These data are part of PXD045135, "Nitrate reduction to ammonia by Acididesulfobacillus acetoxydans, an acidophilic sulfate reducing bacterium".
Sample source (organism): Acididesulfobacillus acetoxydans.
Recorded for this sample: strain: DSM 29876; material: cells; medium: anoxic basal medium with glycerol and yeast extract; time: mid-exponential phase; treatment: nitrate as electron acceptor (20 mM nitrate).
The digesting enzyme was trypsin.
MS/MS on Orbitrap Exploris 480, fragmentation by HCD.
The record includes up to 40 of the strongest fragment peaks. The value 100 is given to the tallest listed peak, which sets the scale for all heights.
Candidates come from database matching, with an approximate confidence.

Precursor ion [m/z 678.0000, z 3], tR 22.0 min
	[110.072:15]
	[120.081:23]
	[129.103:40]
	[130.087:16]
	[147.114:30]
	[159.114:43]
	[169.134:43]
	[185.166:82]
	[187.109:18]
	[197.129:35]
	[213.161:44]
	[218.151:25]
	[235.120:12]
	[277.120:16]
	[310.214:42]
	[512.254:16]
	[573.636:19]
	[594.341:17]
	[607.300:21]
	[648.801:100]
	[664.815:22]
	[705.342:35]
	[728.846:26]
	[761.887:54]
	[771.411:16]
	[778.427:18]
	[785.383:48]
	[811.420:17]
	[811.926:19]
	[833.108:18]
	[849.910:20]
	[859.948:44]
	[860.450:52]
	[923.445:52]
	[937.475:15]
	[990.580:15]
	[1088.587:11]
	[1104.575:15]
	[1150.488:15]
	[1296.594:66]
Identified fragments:
  607.300 y10++
  664.815 y11++ +D
  728.846 y12++ +Q
  785.383 y13++ +L
  849.910 y14++ +E
  923.445 y15++ +F
  187.109 b2+ +SV
  159.114 a2+
  120.081 imm. F
Peptide call: SVFELQDNEVPNEERAR [very likely, 90%]
Elemental formula: C85H134N26O32
Calculated mass: 2030.9657 Da
Share of listed intensity explained: 22%
Bonds covered: 6 of 16
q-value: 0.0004
Protein: BREX system P-loop protein BrxC (DEACI_0022, A0A8S0WR72)
Taxon: Acididesulfobacillus acetoxydans
Precursor neutral mass: 2030.978 Da